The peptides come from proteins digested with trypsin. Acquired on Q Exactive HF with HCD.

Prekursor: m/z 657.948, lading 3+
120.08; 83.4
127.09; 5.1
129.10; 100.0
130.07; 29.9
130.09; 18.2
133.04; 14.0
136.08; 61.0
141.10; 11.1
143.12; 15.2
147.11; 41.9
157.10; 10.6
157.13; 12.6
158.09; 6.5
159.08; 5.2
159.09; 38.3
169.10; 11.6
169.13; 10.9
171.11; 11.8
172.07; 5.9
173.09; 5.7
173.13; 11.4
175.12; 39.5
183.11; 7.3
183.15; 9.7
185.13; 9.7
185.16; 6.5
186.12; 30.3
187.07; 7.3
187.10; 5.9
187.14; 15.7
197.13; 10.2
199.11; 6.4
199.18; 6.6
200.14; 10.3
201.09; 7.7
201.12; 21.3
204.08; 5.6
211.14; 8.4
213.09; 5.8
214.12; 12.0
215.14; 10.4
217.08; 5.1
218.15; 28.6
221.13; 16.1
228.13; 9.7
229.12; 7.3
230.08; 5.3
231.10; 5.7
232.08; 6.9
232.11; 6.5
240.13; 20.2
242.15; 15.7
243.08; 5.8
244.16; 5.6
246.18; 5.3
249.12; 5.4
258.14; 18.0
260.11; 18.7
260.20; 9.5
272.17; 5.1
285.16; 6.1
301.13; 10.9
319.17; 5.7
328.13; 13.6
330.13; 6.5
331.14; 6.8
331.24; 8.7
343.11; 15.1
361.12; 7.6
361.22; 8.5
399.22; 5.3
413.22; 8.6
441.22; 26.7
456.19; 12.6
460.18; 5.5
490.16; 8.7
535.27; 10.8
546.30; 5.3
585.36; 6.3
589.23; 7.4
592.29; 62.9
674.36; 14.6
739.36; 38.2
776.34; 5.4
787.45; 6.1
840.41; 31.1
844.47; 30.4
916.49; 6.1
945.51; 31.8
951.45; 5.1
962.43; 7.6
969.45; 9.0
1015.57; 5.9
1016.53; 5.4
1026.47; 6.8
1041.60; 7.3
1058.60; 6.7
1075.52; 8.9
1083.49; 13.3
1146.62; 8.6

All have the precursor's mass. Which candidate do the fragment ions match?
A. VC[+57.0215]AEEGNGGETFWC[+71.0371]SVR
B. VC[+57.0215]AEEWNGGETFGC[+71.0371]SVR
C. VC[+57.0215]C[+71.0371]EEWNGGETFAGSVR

B, namely VC[+57.0215]AEEWNGGETFGC[+71.0371]SVR.

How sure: high, 90%
Peaks accounted for:
120.08,imm F
133.04,imm C(cam)
158.09,y1-NH3
159.09,imm W
175.12,y1
232.11,a2
260.11,b2
330.13,int(AEE)
331.14,b3
343.11,int(C[+57.0215]AE-H2O)
361.12,int(C[+57.0215]AE)
361.22,y3
460.18,b4
490.16,int(C[+57.0215]AEE)
535.27,y4
589.23,b5
592.29,y5
739.36,y6
840.41,y7
969.45,y8
1026.47,y9
1083.49,y10